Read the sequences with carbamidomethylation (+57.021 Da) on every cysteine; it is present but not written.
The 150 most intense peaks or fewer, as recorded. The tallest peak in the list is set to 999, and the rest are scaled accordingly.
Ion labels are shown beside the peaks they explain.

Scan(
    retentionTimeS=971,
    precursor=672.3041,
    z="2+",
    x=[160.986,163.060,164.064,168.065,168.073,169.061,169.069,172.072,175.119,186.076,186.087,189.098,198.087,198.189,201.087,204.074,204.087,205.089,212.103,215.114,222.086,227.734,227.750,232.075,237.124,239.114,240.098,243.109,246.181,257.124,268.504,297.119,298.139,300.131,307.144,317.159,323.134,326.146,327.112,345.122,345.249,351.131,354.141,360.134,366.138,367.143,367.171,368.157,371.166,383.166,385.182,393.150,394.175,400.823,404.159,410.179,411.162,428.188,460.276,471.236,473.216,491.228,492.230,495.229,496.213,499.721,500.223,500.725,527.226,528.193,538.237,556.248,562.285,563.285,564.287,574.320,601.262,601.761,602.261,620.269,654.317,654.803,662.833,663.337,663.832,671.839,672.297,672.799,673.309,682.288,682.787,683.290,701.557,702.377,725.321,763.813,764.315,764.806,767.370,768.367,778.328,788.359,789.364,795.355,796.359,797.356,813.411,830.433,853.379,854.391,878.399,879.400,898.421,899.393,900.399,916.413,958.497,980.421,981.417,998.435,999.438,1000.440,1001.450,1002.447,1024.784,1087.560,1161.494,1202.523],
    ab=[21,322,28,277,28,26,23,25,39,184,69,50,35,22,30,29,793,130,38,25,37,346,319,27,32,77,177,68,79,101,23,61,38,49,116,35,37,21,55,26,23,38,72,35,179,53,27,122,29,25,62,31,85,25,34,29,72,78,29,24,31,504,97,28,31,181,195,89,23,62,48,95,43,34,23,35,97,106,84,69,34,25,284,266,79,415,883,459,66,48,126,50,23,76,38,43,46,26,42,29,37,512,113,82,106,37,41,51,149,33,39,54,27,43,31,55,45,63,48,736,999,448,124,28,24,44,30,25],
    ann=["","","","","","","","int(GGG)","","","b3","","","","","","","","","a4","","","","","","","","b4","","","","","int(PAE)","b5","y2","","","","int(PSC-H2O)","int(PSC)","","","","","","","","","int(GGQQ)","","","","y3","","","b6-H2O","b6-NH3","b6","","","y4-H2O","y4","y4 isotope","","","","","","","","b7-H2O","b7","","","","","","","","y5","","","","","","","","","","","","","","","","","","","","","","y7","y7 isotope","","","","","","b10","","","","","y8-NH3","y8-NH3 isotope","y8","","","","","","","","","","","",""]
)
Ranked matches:
  GAGGGQQPAEPSCK: secure, 99%
Molecular formula: C53H86N18O21S; Mass error: +0.1 ppm; Share of listed intensity explained: 18%; Bonds covered: 9 of 13; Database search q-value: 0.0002; Residues whose order the peaks leave open: G1-G3, P8-A9, C13-K14
Another precursor seems to contribute: QQQQQQNDVVK, 2+, precursor 671.84. Ions: 246.18: y2, 257.12: b2, 345.25: y3, 385.18: b3, 460.28: y4, 574.32: y5, 702.38: y6, 830.43: y7, 958.50: y8

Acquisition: Enzymatic digestion was performed using trypsin. The spectra were recorded with HCD fragmentation.